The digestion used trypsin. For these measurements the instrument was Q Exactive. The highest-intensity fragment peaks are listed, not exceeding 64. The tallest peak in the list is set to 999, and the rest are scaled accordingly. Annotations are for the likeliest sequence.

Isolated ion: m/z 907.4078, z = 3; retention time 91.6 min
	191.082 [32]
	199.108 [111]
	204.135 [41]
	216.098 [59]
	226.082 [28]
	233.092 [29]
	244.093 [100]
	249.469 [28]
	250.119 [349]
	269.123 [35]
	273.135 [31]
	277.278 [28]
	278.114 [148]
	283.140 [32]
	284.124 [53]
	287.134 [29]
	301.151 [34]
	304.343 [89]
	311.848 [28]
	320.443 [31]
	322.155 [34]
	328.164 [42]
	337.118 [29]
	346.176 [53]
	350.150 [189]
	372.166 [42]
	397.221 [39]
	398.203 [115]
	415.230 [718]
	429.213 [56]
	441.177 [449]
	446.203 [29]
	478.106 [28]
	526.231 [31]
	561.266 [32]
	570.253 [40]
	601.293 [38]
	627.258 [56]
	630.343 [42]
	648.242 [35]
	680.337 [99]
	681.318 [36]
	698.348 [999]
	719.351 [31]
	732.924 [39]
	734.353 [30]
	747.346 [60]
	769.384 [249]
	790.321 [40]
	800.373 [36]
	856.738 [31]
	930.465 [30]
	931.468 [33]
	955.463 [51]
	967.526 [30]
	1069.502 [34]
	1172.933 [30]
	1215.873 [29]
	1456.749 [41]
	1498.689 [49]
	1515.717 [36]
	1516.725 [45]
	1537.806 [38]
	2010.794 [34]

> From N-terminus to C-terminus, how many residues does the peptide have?
Its length is 23 residues.

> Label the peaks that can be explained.
y(2)	204.135
y(4)	415.230
y(6)	601.293
y(6)++	301.151
y(7)	698.348
y(8)	769.384
y(9)	955.463
y(10)	1069.502
y(14)	1515.717
b(2)	278.114
b(3)	441.177
b(4)	627.258
b(5)	790.321
y(4)-H2O	397.221
y(4)-NH3	398.203
y(7)-H2O	680.337
y(7)-NH3	681.318
y(14)-NH3	1498.689
a(2)	250.119
int. PT	199.108
int. TN	216.098
int. PNG	269.123
int. PGE	284.124
int. YW-CO	322.155
int. PTF-H2O	328.164
int. PTF	346.176
int. YW	350.150
int. NWA	372.166
int. PTFTN	561.266
int. PTFTNW	747.346
y(14) isotope	1516.725

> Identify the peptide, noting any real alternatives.
NYYWYDNSVPTFTNWAPGEPNGK (prob. 0.99)